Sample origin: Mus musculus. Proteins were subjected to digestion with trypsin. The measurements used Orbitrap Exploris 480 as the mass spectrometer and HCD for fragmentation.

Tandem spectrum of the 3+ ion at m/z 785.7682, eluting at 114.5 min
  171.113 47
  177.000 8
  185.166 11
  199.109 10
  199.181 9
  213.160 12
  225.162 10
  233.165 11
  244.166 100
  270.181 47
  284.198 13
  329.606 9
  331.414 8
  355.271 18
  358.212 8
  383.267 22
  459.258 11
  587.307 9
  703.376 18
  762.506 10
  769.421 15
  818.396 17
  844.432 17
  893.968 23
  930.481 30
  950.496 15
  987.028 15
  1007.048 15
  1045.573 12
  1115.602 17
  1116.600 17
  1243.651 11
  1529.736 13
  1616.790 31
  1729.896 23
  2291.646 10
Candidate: VAVLISGTGSNLQALIDSTRDPK, 90%
Modifications: none
Chemical formula: C101H175N29O35
Monoisotopic mass: 2354.2805 Da
Matched intensity: 59%
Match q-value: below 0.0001
Neutral mass: 2354.283 Da
Order taken from the database: V1-A2, S6-L12, A14-I16, S18-D21, P22-K23
Peaks accounted for: {"244.166": "y2", "270.181": "b3", "171.113": "b2", "930.481": "y18 2+", "383.267": "b4", "703.376": "y6", "355.271": "a4", "1116.600": "y10 iso1", "818.396": "y7", "1115.602": "y10", "987.028": "y19 2+", "284.198": "internal AVL", "213.160": "internal VL", "185.166": "internal VL-CO", "1243.651": "y11"}